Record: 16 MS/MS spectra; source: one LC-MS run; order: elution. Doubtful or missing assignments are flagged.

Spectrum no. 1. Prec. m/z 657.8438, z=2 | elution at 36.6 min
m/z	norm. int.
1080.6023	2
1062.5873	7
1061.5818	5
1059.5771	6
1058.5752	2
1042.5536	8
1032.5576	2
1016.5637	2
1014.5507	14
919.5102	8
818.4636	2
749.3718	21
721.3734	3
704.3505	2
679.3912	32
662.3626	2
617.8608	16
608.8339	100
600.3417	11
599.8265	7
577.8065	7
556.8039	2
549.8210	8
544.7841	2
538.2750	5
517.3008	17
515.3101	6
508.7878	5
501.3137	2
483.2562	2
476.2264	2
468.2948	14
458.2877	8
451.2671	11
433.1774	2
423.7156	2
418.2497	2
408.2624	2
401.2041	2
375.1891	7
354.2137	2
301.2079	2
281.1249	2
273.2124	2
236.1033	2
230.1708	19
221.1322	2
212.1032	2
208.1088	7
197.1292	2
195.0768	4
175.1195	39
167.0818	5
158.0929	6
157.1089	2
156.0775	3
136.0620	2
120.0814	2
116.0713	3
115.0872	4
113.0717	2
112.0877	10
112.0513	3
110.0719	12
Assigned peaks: no assignments
Peptide: unassigned
Neutral mass: 1313.673 Da

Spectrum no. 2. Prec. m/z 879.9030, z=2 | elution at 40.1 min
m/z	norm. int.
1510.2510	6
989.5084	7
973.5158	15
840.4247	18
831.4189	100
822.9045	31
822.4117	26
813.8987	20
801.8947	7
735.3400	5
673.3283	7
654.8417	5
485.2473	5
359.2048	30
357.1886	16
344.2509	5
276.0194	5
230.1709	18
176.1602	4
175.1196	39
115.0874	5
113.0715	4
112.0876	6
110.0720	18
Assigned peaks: no assignments
Peptide: unknown
Neutral mass: 1757.791 Da

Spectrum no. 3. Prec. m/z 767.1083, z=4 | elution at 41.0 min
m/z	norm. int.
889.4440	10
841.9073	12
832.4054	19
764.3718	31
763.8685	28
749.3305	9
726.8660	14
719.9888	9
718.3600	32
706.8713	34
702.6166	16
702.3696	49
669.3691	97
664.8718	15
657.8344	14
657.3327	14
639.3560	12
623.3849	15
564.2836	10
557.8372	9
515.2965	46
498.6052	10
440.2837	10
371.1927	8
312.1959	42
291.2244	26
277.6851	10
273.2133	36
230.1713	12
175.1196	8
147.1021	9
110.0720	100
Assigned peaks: no assignments
Peptide: unassigned
Neutral mass: 3064.404 Da

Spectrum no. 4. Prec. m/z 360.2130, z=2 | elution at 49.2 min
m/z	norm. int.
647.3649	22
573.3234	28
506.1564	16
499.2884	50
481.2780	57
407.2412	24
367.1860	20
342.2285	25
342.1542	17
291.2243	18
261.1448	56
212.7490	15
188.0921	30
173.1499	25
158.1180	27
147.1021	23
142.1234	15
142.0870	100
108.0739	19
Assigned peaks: no assignments
Peptide: no reliable match
Neutral mass: 718.411 Da

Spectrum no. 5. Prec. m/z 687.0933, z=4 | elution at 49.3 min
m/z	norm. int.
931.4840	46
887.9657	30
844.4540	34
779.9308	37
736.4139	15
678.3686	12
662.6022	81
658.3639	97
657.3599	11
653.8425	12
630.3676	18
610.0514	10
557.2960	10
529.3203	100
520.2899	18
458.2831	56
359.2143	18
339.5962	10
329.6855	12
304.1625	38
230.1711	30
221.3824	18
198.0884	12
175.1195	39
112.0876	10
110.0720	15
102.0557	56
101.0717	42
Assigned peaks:
y1	175.1195
y2	304.1625
b1	359.2143
b2	458.2831
b3	529.3203
b4	658.3639
y11-98^2	736.4139
y12-98^2	779.9308
y13-98^2	844.4540
y14-98^2	887.9657
y15-98^2	931.4840
a4	630.3676
p-98^4	662.6022
Imm-Q	101.0717
Imm-E	102.0557
Imm-R-17	112.0876
whole tag	230.1711
Peptide: [TMT6plex]-EVAEQSSESVQTARGS[Phospho]K[TMT6plex]EER - 0.55 / [TMT6plex]-EVAEQSSESVQT[Phospho]ARGSK[TMT6plex]EER - 0.35 / [TMT6plex]-EVAEQSSES[Phospho]VQTARGSK[TMT6plex]EER - 0.05
Same sequence; the site is what is uncertain.
Neutral mass: 2744.344 Da

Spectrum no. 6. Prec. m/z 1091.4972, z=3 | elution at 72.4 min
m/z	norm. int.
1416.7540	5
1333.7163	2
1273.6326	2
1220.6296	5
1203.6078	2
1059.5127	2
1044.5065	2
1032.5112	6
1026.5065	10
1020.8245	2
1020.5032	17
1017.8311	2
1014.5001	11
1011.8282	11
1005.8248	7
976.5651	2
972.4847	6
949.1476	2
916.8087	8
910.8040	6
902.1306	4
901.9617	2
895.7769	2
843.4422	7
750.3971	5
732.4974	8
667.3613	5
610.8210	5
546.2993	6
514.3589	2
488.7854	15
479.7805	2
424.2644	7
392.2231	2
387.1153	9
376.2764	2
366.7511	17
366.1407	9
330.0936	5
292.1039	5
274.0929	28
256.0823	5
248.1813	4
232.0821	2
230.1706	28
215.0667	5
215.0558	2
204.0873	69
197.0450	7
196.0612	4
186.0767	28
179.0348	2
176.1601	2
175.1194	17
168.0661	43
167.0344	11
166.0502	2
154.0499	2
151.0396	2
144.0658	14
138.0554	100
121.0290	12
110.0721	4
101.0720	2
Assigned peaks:
y1	175.1194
y10	1220.6296
y10^2	610.8210
y11	1333.7163
y11^2	667.3613
y17^2	1059.5127
y10-17	1203.6078
whole tag	230.1706
Peptide: [TMT6plex]-GTC[Carbamidomethyl]NY[Phospho]YSNSYSFWLASLNPERMFR - 0.35 / [TMT6plex]-GTC[Carbamidomethyl]NYY[Phospho]SNSYSFWLASLNPERMFR - 0.10 / [TMT6plex]-GTC[Carbamidomethyl]NYYS[Phospho]NSYSFWLASLNPERMFR - 0.05
Same sequence; the site is what is uncertain.
Neutral mass: 3271.470 Da

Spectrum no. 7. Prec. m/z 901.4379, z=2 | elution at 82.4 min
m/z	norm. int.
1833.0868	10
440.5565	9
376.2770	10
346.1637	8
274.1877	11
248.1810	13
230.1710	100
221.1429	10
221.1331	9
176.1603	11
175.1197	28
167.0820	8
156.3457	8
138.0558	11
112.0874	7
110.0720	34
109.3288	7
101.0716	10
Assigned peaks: no assignments
Peptide: unidentified
Neutral mass: 1800.861 Da

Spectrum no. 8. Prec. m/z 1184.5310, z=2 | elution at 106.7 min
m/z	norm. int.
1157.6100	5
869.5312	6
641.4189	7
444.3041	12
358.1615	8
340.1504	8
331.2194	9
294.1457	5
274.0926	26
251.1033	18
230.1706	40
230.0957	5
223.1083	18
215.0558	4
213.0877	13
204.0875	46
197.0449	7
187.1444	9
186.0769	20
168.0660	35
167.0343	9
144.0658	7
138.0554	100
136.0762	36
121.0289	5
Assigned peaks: no assignments
Peptide: not identified
Neutral mass: 2367.047 Da

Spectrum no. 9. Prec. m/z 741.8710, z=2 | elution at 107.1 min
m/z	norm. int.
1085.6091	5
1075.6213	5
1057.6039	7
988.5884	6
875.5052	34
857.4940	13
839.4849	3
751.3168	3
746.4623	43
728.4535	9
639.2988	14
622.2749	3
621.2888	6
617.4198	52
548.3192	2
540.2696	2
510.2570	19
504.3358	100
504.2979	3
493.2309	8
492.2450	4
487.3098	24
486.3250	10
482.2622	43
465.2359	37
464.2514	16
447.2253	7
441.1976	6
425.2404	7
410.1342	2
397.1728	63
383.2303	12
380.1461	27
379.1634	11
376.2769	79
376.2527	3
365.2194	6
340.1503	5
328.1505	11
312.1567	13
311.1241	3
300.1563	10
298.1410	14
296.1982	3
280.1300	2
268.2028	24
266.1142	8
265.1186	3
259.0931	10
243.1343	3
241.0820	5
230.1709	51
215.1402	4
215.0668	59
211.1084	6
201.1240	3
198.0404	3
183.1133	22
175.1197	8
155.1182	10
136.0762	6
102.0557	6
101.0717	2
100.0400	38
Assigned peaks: no assignments
Peptide: no peptide assigned
Neutral mass: 1481.727 Da

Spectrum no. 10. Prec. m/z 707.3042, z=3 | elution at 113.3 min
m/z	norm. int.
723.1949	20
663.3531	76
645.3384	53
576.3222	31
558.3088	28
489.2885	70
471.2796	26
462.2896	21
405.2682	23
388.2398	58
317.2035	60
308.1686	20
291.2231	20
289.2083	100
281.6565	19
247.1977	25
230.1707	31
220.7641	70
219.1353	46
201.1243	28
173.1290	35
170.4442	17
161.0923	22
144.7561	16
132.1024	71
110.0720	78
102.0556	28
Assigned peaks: no assignments
Peptide: unassigned
Neutral mass: 2118.891 Da

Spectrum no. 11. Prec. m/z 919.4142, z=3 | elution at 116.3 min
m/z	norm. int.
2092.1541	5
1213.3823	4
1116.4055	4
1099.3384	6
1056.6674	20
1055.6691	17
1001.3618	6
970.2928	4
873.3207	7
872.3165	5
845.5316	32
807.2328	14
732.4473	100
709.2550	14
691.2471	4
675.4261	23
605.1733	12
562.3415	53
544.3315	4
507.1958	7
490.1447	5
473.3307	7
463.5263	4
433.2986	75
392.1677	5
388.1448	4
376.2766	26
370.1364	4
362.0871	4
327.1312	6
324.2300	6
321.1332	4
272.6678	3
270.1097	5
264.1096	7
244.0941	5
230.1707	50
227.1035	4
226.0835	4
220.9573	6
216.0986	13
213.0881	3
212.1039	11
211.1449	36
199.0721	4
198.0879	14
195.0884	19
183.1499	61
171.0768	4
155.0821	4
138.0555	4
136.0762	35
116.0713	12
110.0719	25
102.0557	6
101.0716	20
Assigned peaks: no assignments
Peptide: unidentified
Neutral mass: 2755.221 Da

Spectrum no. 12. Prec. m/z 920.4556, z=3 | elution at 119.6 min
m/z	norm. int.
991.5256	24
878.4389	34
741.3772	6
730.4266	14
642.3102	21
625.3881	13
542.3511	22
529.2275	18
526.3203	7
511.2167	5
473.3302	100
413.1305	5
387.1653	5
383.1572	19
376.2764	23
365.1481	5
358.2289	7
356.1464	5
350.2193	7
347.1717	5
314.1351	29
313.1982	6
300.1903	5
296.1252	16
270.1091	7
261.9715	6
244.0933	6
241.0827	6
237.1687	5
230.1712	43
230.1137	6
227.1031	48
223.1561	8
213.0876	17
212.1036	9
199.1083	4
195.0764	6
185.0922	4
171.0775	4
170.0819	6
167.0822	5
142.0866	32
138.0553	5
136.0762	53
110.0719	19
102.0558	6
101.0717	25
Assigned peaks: no assignments
Peptide: not identified
Neutral mass: 2758.345 Da

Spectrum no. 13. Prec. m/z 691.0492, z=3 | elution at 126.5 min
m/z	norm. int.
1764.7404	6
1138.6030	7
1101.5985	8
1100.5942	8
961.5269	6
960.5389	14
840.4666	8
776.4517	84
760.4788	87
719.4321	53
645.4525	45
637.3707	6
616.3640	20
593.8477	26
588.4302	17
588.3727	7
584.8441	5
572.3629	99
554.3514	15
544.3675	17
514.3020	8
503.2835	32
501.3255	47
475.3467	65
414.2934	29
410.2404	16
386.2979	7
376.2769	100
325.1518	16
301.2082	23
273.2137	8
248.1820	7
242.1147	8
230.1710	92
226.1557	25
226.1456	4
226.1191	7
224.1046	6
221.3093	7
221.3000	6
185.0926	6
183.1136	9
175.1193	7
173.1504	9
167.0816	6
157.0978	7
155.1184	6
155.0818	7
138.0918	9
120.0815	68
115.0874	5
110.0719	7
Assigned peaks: no assignments
Peptide: not identified
Neutral mass: 2070.126 Da

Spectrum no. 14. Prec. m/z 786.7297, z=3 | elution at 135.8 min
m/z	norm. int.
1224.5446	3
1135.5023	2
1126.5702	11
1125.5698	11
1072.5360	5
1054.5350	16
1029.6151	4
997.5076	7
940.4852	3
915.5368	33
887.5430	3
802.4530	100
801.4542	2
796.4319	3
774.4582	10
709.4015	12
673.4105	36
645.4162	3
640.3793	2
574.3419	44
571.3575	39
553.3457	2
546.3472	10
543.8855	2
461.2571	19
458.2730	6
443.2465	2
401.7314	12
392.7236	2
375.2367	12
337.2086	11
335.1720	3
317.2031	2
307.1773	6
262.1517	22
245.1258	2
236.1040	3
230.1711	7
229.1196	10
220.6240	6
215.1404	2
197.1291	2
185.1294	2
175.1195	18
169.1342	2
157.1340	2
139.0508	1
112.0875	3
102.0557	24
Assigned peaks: no assignments
Peptide: not identified
Neutral mass: 2357.167 Da

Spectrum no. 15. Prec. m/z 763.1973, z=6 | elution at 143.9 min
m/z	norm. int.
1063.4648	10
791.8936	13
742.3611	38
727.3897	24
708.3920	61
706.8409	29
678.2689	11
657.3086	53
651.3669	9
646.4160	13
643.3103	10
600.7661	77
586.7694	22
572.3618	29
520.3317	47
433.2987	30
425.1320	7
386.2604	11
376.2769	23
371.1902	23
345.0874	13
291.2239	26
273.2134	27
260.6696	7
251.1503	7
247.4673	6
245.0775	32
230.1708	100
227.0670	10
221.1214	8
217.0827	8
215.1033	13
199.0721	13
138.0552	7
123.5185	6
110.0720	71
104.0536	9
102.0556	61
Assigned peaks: no assignments
Peptide: not identified
Neutral mass: 4573.140 Da

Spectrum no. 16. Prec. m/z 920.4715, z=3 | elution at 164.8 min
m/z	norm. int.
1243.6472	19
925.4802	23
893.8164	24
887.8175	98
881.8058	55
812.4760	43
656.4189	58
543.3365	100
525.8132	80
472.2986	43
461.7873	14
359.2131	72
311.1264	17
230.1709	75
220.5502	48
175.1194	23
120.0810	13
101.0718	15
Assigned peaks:
y1	175.1194
y6^2	525.8132
b1	359.2131
b2	472.2986
b3	543.3365
b4	656.4189
b6-18	812.4760
Imm-Q	101.0718
Imm-F	120.0810
whole tag	230.1709
Peptide: [TMT6plex]-ELALSSPEDLT[Phospho]QDFEELK[TMT6plex]R isolated at M+1 - 0.90
Neutral mass: 2758.393 Da (M+1 peak)
Residues whose order the peaks leave open: S5-D13, F14-K18

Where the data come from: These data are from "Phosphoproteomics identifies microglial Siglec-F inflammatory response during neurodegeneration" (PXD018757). The sample was taken from Mus musculus. Cleaved with trypsin. Precursors were fragmented using HCD.